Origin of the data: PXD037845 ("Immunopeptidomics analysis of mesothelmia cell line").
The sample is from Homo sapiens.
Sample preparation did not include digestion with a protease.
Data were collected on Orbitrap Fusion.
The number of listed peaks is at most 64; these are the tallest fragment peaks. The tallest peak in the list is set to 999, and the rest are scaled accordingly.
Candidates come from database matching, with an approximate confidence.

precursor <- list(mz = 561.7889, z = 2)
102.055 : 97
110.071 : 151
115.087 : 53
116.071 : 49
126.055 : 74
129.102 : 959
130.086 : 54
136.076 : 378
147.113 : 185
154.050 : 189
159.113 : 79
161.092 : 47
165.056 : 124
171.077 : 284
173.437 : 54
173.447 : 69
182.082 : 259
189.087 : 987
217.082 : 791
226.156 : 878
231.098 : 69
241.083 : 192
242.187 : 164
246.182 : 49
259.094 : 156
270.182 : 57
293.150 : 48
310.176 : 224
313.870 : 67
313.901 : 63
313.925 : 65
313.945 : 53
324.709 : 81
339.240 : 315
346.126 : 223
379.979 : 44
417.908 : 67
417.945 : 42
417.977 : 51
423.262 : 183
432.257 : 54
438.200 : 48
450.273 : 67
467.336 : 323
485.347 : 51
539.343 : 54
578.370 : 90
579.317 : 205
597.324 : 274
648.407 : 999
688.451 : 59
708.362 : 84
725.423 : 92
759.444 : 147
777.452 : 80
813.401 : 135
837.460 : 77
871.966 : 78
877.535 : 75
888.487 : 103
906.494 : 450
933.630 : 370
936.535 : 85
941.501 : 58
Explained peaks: y1 +Y = 182.082, y2 +K = 310.176, y3 +L = 423.262, y5 +PK = 648.407, y5^2+ = 324.709, y6 +E = 777.452, y7 +E = 906.494, b2 +SE = 217.082, b3 +E = 346.126, b7 = 813.401, b8 +K = 941.501, y2-NH3 = 293.150, y6-H2O = 759.444, y7-H2O = 888.487, a2 = 189.087, PK internal = 226.156, EE-CO internal = 231.098, EE-H2O internal = 241.083, KL internal = 242.187, EE internal = 259.094, PKL internal = 339.240, PKLK internal = 467.336, immonium E = 102.055, immonium Y = 136.076
Best match: SEEEPKLKY
Conf.: 0.99
Calculated monoisotopic mass: 1121.5605 Da | Precursor mass error: +2.5 ppm | Protein: Vacuolar protein sorting-associated protein 41 homolog (VPS41, P49754) | Protein positions: 24-32 | Precursor neutral mass: 1121.563 Da | Stretches of unproven order: S1-E2, P5-K6